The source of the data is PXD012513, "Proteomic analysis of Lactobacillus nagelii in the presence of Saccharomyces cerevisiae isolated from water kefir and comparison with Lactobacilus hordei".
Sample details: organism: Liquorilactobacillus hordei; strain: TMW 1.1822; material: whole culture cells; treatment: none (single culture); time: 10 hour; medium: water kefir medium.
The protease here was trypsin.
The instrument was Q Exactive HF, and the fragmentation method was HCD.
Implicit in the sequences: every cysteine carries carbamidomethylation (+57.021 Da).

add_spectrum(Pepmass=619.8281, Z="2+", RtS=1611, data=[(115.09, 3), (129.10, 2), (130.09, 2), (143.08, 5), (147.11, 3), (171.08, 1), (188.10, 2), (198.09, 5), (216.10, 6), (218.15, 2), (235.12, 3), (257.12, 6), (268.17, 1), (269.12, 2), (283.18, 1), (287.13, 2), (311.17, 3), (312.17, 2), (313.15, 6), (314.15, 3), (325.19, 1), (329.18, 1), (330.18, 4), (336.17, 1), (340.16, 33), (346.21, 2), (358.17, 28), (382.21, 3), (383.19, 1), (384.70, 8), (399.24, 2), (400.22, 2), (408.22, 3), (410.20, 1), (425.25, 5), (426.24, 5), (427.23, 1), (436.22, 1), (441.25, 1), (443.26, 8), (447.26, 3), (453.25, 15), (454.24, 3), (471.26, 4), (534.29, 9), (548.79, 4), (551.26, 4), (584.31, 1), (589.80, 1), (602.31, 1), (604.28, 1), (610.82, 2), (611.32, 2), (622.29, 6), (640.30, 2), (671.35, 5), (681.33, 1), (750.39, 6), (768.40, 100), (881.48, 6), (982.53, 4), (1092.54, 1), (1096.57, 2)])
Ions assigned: 147.11 [y1 +K] | 218.15 [y2 +A] | 346.21 [y4 +GA] | 447.26 [y5 +T] | 534.29 [y6 +S] | 671.35 [y7 +H] | 336.17 [y7^2+] | 768.40 [y8 +P] | 384.70 [y8^2+] | 881.48 [y9 +I] | 441.25 [y9^2+] | 982.53 [y10 +T] | 1096.57 [y11 +N] | 548.79 [y11^2+] | 584.31 [y12^2+ +A] | 143.08 [b2 +AA] | 257.12 [b3 +N] | 358.17 [b4 +T] | 471.26 [b5 +I] | 1092.54 [b12] | 129.10 [y1-H2O] | 130.09 [y1-NH3] | 329.18 [y4-NH3] | 750.39 [y8-H2O] | 340.16 [b4-H2O] | 453.25 [b5-H2O] | 115.09 [a2] | 330.18 [a4] | 443.26 [a5] | 610.82 [prec-H2O^2+] | 611.32 [prec-NH3^2+] | 188.10 [internal NT-CO] | 198.09 [internal NT-H2O] | 216.10 [internal NT] | 235.12 [internal PH] | 269.12 [internal ANT-H2O] | 287.13 [internal ANT] | 400.22 [internal ANTI] | 426.24 [internal NTIP] | 551.26 [internal PHSTGA]
Matches:
1. AANTIPHSTGAAK - high, 99%
Mods: none
Chemical formula: C52H87N17O18
Theoretical neutral mass: 1237.6415 Da
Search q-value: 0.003
Source protein: Glyceraldehyde-3-phosphate dehydrogenase (BSQ49_03160, A0A3Q8CSH0)
Species: Liquorilactobacillus hordei
Precursor neutral mass: 1237.642 Da
Cleavage: one end was not made by the enzyme
Order not fixed by the main ion series: G10-A11